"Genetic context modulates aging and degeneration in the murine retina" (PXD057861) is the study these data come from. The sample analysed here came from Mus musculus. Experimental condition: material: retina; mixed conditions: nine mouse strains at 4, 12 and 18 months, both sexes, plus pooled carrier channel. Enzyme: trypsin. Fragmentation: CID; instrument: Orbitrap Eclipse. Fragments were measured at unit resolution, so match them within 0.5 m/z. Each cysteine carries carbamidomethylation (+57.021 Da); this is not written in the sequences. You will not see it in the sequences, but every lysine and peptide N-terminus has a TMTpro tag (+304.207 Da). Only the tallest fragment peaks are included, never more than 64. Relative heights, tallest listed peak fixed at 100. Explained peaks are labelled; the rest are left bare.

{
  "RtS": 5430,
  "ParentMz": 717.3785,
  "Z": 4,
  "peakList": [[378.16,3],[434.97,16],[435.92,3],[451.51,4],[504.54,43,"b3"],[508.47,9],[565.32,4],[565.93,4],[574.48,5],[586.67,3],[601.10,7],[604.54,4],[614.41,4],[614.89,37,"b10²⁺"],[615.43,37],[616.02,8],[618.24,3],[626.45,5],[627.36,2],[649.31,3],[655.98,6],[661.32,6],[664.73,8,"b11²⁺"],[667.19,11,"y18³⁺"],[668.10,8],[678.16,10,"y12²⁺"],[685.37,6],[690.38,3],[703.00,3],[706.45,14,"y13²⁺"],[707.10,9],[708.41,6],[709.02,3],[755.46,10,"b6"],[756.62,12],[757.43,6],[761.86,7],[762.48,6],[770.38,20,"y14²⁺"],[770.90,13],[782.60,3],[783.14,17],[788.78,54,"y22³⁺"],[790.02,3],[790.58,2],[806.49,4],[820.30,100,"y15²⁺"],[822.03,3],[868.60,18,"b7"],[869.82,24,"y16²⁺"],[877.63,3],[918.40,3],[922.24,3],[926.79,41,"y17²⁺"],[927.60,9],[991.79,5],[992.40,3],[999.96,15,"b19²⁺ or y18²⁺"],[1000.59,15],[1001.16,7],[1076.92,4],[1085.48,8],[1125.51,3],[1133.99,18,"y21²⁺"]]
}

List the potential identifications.
AGAPPGLFNVVQGGAATGQFLCHHR 0.99

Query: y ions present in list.
y12, y13, y14, y15, y16, y17, y18, y21 and y22.

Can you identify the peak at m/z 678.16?
The ion y12²⁺ accounts for m/z 678.16: the last 12 residues (GAATGQFLCHHR), charge 2+.

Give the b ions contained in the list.
b3, b6, b7, b10 and b11.